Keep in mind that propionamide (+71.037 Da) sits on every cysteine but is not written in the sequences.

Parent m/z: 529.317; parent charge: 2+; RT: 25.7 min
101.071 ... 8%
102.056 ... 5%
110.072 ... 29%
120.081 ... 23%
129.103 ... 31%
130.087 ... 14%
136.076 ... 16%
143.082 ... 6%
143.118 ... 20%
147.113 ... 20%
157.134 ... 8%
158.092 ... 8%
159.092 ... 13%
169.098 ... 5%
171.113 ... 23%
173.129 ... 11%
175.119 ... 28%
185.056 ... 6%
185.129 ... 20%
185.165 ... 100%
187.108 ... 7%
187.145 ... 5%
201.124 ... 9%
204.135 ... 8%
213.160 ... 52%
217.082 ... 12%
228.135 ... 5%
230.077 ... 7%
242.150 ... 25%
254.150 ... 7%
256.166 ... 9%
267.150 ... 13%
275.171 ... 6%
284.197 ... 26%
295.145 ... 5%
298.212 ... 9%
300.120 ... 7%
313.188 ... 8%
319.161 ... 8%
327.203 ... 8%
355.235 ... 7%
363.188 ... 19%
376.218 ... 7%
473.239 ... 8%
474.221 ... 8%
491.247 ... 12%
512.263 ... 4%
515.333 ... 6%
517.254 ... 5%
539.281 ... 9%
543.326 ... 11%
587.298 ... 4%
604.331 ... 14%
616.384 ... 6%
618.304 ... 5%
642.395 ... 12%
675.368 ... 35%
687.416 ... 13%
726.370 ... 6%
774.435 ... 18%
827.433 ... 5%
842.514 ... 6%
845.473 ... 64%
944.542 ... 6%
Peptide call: LVAVALQSEK
Match confidence: 0.99
PTMs: none
Matched intensity: 62%
Bonds covered: 8 of 9
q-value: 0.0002
Interpreted peaks: Imm-Q (101.07); Imm-E (102.06); y1-H2O (129.10); y1-NH3 (130.09); internal VA-CO (143.12); y1 (147.11); internal AL-CO (157.13); internal VA (171.11); internal AL (185.13); a2 (185.17); b2 (213.16); internal SE (217.08); internal LQ (242.15); b3 (284.20); internal ALQ (313.19); internal AVAL (355.24); y3 (363.19); y4-H2O (473.24); y4-NH3 (474.22); y4 (491.25); y5-NH3 (587.30); y5 (604.33); y6 (675.37); y7 (774.44); y8 (845.47); y9 (944.54)

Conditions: The sample was digested using trypsin. Mass spectrometer used: Q Exactive.